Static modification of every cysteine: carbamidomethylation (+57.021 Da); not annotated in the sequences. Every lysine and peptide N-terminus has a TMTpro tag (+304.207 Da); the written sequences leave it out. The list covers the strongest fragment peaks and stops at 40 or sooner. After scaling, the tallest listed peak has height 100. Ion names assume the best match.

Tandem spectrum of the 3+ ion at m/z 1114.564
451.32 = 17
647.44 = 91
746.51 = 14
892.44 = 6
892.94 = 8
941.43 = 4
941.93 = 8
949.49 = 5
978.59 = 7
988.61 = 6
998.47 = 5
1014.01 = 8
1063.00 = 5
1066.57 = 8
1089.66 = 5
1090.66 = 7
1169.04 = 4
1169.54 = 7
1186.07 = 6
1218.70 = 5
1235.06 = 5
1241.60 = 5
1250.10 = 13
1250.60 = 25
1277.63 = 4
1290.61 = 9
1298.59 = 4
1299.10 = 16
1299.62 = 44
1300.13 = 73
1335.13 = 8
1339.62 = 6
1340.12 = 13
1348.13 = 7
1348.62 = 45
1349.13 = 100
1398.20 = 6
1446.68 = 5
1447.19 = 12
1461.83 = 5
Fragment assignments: 451.32 [y1 +K], 647.44 [y3 +PV], 746.51 [y4 +V], 988.61 [y6 +NQ], 1089.66 [y7 +T], 1218.70 [y8 +E], 941.43 [b11²⁺], 1298.59 [b17²⁺], 1348.13 [b18²⁺ +V], 978.59 [b4-H2O], 892.44 [b11-H3PO4²⁺], 1169.04 [b15-NH3²⁺], 1339.62 [b18-NH3²⁺], 892.94 [b11-H3PO4²⁺ 13C], 941.93 [b11²⁺ 13C], 1169.54 [b15-NH3²⁺ 13C], 1340.12 [b18-NH3²⁺ 13C]
Likeliest peptide: KGSDS[+79.9663]ENVTCDIEETNQVPVK
How sure: 0.30
Close rivals: KGS[+79.9663]DSENVTCDIEETNQVPVK [0.30]; KGSDSENVT[+79.9663]CDIEETNQVPVK [0.30]
The doubt is over which residue is modified.

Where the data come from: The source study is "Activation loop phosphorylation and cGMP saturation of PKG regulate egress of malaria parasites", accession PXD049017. Derived from Plasmodium falciparum 3D7. Recorded for this sample: strain: 3D7; material: schizonts; treatment: compound 2 for 2 h then washout for 15 min; extract: phosphopeptides (SMOAC TiO2 and Fe-NTA), high pH reversed-phase fraction; tmt mix: PKG-GFP control, pkg T695A and pkg T695E lines (rapamycin treated), 3 biological x 2 technical replicates; fraction: 4. The proteins underwent trypsin digestion. Acquisition: CID on Orbitrap Eclipse.